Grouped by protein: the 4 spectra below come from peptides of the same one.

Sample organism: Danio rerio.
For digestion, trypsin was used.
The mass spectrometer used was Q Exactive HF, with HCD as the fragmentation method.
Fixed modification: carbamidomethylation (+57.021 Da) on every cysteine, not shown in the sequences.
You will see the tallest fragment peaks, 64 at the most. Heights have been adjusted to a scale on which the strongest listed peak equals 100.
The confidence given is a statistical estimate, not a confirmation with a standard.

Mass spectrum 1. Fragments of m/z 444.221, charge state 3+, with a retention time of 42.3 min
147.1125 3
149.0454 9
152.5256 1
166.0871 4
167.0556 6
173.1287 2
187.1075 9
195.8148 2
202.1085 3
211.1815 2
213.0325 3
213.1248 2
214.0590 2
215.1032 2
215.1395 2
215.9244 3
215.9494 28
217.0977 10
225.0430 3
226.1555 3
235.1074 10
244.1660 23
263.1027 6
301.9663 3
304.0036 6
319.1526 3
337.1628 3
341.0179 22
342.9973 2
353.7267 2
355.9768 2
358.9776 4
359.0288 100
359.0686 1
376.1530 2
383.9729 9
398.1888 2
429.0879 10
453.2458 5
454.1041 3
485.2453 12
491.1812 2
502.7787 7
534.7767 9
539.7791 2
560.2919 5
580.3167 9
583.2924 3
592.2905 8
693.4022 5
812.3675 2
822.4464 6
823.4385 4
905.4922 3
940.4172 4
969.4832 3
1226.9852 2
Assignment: FDVM(+15.99)ELHAQPK
Match probability: 99%
Peak identities:
mz,ion
147.1125,y1
226.1555,y2-18
235.1074,a2
244.1660,y2
263.1027,b2
337.1628,int. HAQ
376.1530,int. VM(+15.99)E
453.2458,y8-64^2+
485.2453,y8^2+
491.1812,int. DVM(+15.99)E
502.7787,y9-64^2+
534.7767,y9^2+
560.2919,y10-64^2+
580.3167,y5
583.2924,y10-18^2+
592.2905,y10^2+
693.4022,y6
822.4464,y7
969.4832,y8

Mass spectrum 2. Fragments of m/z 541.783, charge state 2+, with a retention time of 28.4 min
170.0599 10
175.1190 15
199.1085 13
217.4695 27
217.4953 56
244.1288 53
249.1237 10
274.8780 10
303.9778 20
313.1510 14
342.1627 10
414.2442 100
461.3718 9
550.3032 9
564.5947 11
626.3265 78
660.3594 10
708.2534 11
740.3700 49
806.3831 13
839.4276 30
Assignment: SGVVNPDPAAR
Match probability: 99%
Peak identities:
mz,ion
175.1190,y1
244.1288,b3
414.2442,y4
626.3265,y6
740.3700,y7
839.4276,y8

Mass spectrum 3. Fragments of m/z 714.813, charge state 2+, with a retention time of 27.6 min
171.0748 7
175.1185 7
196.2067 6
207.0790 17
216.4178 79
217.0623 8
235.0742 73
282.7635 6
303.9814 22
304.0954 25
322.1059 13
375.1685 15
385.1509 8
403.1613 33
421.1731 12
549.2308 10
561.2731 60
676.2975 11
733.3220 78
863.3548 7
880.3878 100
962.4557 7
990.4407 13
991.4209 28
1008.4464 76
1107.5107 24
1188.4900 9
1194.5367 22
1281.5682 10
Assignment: M(+15.99)SSVQFGDGSQNR
Match probability: 99%
Peak identities:
mz,ion
171.0748,b2-64
175.1185,y1
207.0790,a2
217.0623,b2-18
235.0742,b2
304.0954,b3-18
322.1059,b3
403.1613,b4-18
421.1731,b4
549.2308,b5
561.2731,y5
676.2975,y6
733.3220,y7
863.3548,y8-17
880.3878,y8
990.4407,y9-18
991.4209,y9-17
1008.4464,y9
1107.5107,y10
1194.5367,y11
1281.5682,y12

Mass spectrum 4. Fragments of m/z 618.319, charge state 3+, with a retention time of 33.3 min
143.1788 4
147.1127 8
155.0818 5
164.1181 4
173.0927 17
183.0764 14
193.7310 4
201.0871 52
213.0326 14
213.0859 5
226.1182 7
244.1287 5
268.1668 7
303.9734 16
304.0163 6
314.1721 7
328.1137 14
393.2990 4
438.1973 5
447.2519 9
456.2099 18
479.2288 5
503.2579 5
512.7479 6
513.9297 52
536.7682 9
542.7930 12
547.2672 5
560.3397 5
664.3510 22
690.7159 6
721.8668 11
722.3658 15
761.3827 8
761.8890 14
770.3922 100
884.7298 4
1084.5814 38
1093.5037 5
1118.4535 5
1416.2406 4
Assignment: EAIPDDKPGQNQISNVK
Match probability: 99%
Peak identities:
mz,ion
147.1127,y1
155.0818,int. PG
173.0927,a2
183.0764,b2-18
201.0871,b2
213.0859,int. PD
244.1287,int. DK
314.1721,b3
328.1137,int. PDD
447.2519,y4
456.2099,int. PDDK
513.9297,y14^3+
542.7930,y10^2+
560.3397,y5
664.3510,y12^2+
721.8668,y13^2+
722.3658,y13^2+ 13C
761.3827,y14-18^2+
761.8890,y14-18^2+ 13C
770.3922,y14^2+
1084.5814,y10

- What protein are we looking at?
  Villin-like protein isoform X1 (vill, A0A8M9P642).

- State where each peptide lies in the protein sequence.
  EAIPDDKPGQNQISNVK (296-312), FDVMELHAQPK (433-443), SGVVNPDPAAR (564-574), MSSVQFGDGSQNR (832-844).

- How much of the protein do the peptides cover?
  covered=52; length=910 residues; coverage=6%